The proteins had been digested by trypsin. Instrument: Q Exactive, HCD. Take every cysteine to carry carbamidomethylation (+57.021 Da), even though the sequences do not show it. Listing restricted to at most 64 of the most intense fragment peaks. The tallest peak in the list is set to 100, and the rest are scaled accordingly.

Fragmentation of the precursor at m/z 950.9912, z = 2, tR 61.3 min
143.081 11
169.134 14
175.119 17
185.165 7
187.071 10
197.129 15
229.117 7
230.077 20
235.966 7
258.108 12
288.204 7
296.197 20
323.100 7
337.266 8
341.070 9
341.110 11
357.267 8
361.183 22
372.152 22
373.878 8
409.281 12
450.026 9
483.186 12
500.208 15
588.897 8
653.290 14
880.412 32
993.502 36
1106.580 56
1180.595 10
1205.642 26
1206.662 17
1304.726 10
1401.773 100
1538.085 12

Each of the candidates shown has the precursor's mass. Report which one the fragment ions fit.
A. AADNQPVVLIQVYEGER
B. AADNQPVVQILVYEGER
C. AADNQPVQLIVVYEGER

Candidate A: AADNQPVVLIQVYEGER.

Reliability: 0.99
What each peak is: 175.119: y1, 361.183: y3, 653.290: y5, 880.412: y7, 993.502: y8, 1106.580: y9, 1205.642: y10, 1304.726: y11, 1401.773: y12, 143.081: b2, 258.108: b3, 372.152: b4, 500.208: b5, 483.186: b5-NH3, 169.134: PV-CO internal, 187.071: AD internal, 197.129: PV internal, 230.077: DN internal, 296.197: PVV internal, 409.281: PVVL internal